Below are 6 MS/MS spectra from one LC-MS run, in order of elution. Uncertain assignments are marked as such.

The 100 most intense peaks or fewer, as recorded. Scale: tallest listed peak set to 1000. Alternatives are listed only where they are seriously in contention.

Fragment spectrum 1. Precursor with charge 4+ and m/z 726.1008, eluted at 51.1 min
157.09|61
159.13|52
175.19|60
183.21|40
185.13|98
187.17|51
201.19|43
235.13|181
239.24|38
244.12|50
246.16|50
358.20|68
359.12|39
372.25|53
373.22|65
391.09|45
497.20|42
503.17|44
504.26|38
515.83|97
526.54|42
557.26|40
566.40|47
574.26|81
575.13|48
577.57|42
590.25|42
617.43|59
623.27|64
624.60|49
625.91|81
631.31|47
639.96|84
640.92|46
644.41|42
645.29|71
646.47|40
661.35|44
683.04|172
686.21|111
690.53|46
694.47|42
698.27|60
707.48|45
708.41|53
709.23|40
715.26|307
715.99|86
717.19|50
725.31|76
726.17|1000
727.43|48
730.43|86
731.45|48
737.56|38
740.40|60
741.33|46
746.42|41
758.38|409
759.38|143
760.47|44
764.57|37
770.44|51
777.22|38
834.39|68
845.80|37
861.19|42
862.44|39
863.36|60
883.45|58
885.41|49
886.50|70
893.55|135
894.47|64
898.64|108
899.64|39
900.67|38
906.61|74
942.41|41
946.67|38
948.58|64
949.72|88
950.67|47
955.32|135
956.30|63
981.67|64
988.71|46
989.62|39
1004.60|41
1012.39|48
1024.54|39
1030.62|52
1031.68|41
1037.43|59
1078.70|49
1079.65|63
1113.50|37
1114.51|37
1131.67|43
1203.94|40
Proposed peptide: LATDKNDPHLC[+57.0215]DFIETHYLNEQVK isolated at M+1 [toss-up, 60%]; LATDKN[+0.9840]DPHLC[+57.0215]DFIETHYLNEQVK [long shot, 25%]
Either deamidation, or the instrument picked a heavier isotope.
Protein's organism: Homo sapiens
Ions assigned (best match): 157.09 a2; 185.13 b2; 246.16 y2; 503.17 y4; 617.43 y5; 683.04 y16^3; 715.26 y17^3; 730.43 y6; 731.45 y6 13C; 740.40 b7-H2O; 758.38 b7; 759.38 b7 13C; 764.57 b13^2; 885.41 b15^2; 893.55 y7; 894.47 y7 13C; 898.64 y14^2; 955.32 y15^2; 1004.60 b17^2; 1030.62 y8; 1031.68 y8 13C; 1131.67 y9

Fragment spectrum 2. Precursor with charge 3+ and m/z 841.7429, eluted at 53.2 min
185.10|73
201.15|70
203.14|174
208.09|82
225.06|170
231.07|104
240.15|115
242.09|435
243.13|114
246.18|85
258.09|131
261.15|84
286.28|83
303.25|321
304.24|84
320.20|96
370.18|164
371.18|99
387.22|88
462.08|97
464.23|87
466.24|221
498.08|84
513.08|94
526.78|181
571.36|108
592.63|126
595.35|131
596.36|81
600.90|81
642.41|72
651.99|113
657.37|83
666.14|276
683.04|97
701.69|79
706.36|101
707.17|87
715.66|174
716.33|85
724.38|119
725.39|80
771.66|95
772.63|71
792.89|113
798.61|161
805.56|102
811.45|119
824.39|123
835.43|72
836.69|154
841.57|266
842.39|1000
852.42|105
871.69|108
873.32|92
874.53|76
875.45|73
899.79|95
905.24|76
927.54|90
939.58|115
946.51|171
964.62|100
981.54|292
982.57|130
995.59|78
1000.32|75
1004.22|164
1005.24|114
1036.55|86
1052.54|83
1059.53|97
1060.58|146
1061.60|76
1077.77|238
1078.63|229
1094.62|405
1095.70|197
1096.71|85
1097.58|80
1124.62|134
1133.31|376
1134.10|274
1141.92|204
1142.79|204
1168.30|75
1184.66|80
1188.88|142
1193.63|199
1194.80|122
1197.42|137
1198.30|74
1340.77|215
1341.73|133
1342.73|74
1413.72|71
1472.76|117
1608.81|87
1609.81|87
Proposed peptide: LQQFFNHHMFVLEQEEYK[+27.9949]K [very likely, 90%]
Formula: C117H167N29O32S | Residues whose order the peaks leave open: L1-Q2, F5-N6
Ions assigned: 242.09 b2; 286.28 y2-NH3; 303.25 y2; 370.18 b3; 466.24 y3; 526.78 b8^2; 592.63 b9^2; 595.35 y4; 600.90 b14^3; 666.14 b10^2; 706.36 y5-H2O or b11-H2O^2; 715.66 b11^2; 724.38 y5; 835.43 y6-NH3; 836.69 b13^2; 852.42 y6; 873.32 y13^2; 981.54 y7; 982.57 y7 13C; 1004.22 y15^2; 1052.54 b8; 1077.77 y16^2; 1094.62 y8; 1095.70 y8 13C; 1141.92 y17^2; 1188.88 b18^2; 1193.63 y9; 1194.80 y9 13C; 1340.77 y10; 1341.73 y10 13C; 1608.81 y12; 1609.81 y12 13C

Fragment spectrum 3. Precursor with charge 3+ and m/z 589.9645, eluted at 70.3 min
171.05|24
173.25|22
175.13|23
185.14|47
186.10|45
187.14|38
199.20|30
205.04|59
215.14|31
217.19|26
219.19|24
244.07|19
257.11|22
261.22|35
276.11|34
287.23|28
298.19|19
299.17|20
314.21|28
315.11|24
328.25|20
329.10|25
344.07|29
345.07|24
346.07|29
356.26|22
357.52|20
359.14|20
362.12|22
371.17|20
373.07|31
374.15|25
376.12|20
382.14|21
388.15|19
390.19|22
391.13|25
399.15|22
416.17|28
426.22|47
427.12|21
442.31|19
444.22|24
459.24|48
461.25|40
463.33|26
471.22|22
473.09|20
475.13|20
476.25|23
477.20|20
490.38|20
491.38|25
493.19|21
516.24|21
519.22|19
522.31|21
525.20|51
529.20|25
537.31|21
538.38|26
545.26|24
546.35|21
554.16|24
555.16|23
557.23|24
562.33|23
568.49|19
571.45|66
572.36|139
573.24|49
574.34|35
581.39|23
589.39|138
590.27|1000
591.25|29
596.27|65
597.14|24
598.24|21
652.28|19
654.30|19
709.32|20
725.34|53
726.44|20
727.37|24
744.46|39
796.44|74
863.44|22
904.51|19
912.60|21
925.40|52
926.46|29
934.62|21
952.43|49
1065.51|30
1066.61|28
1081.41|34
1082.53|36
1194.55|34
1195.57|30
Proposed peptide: FGANAILGVSLAVC[+305.0682]K [very likely, 90%]
Formula: C76H126N20O24S2 | Residues whose order the peaks leave open: F1-G2, S10-L11, A12-V13, C14-K15
Ions assigned: 205.04 b2; 276.11 b3; 362.12 a4; 390.19 b4; 444.22 b5-NH3; 461.25 b5; 522.31 b11^2; 555.16 y2; 557.23 b6-NH3; 725.34 y4; 744.46 b8; 925.40 y6; 926.46 y6 13C; 1081.41 y8; 1194.55 y9; 1195.57 y9 13C

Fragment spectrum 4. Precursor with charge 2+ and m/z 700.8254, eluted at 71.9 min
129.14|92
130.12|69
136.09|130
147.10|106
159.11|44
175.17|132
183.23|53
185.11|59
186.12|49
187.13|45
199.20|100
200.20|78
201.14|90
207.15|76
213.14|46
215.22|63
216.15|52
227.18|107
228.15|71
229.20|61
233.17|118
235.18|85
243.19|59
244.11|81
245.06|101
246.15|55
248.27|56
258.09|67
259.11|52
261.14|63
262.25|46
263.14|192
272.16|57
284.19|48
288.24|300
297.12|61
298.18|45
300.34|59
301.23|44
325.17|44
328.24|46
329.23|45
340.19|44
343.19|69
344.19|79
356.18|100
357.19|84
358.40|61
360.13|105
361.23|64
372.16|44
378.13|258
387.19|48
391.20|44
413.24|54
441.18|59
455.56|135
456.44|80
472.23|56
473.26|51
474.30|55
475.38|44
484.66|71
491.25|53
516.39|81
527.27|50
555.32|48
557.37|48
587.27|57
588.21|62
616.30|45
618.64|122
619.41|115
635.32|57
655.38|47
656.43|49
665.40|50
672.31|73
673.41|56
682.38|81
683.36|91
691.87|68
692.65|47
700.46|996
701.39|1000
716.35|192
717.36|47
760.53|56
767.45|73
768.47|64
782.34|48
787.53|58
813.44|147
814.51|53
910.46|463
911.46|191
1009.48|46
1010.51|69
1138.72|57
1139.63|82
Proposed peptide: S[+27.9949]FDIPPPPMDEK [toss-up, 45%]; [+27.9949]-SFDIPPPPMDEK [long shot, 30%]
Localization is not certain.
Ions assigned (best match): 129.14 y1-H2O; 147.10 y1; 235.18 a2; 245.06 b2-H2O; 263.14 b2; 360.13 b3-H2O; 378.13 b3; 391.20 y3; 491.25 b4; 588.21 b5; 691.87 parent-H2O^2; 716.35 y6; 717.36 y6 13C; 782.34 b7; 813.44 y7; 814.51 y7 13C; 910.46 y8; 911.46 y8 13C; 1010.51 b9; 1138.72 y10

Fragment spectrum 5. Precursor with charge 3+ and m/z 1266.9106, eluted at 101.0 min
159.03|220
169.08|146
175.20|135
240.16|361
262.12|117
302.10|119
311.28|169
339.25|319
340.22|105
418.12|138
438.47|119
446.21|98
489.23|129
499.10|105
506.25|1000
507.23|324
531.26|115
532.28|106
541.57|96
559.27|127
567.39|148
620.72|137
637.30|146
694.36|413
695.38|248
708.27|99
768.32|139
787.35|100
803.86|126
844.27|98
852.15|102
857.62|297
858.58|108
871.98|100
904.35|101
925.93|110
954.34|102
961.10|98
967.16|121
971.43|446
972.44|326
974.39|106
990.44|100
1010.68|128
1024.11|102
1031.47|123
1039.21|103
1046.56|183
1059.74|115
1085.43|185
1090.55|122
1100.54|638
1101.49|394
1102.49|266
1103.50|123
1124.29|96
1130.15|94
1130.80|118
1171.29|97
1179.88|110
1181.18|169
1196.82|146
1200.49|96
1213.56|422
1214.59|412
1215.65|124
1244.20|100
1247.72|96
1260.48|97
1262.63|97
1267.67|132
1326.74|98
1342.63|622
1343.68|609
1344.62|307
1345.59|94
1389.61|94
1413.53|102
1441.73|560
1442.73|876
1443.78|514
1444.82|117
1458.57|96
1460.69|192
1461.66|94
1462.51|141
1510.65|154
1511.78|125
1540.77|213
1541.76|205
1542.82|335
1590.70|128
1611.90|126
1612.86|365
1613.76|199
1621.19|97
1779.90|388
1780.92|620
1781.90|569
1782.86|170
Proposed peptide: GSDWLGDQDAIHYMTEQAPAAVVELENYGMPFSR isolated at M+1 [long shot, 30%]; GSDWLGDQ[+0.9840]DAIHYMTEQAPAAVVELENYGMPFSR [long shot, 25%]; GSDWLGDQDAIHYMTEQ[+0.9840]APAAVVELENYGMPFSR [long shot, 20%]
Ions assigned (best match): 159.03 imm. W; 175.20 y1; 262.12 y2; 446.21 b4; 489.23 y4-NH3; 506.25 y4; 507.23 y4 13C; 531.26 a5; 559.27 b5; 637.30 y5; 694.36 y6; 925.93 y17^2; 971.43 y8; 972.44 y8 13C; 974.39 b9 or b17^2; 1100.54 y9; 1101.49 y9 13C; 1213.56 y10; 1342.63 y11; 1343.68 y11 13C; 1441.73 y12; 1458.57 b13; 1540.77 y13; 1541.76 y13 13C; 1611.90 y14; 1779.90 y16

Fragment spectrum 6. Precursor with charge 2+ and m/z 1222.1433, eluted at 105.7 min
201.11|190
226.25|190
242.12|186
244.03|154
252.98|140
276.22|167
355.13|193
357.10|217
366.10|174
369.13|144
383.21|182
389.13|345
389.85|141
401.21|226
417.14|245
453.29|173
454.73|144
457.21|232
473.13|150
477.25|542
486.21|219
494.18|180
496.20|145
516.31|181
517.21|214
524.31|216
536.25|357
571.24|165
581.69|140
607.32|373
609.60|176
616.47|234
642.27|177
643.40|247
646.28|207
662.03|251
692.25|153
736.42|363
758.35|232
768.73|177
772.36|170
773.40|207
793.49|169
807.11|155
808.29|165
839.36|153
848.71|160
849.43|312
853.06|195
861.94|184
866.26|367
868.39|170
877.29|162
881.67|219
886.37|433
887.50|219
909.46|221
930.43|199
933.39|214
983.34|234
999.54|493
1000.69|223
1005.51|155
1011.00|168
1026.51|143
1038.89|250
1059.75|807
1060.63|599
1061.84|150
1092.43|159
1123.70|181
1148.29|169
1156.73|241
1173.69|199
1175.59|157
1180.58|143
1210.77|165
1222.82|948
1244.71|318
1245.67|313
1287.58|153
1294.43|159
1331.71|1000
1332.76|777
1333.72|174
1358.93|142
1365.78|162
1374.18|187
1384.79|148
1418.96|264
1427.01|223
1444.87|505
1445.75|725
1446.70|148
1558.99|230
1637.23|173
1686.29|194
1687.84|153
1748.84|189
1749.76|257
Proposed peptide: IQ[+0.9840]GTLEDQIISANPLLEAFGNAK [likely, 80%]
Ions assigned: 201.11 y2-NH3; 383.21 b4-H2O; 389.13 y4; 401.21 b4; 496.20 b5-H2O; 536.25 y5; 607.32 y6; 643.40 b6; 736.42 y7; 758.35 b7; 849.43 y8; 868.39 b8-H2O; 886.37 b8; 887.50 b8 13C; 999.54 b9; 1000.69 b9 13C; 1059.75 y10; 1060.63 y10 13C; 1173.69 y11; 1244.71 y12; 1245.67 y12 13C; 1331.71 y13; 1332.76 y13 13C; 1384.79 b13; 1444.87 y14

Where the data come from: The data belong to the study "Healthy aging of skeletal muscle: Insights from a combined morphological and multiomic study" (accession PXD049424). This one is from Homo sapiens. Recorded for this sample: material: skeletal muscle biopsy; clinical group: healthy (no neuromuscular disorder); extract: whole tissue protein lysate, tryptic digest. Proteolysis: trypsin. The spectra come from Orbitrap Fusion Lumos, and fragmentation was by HCD. Fragments were measured at unit resolution, so match them within 0.5 m/z.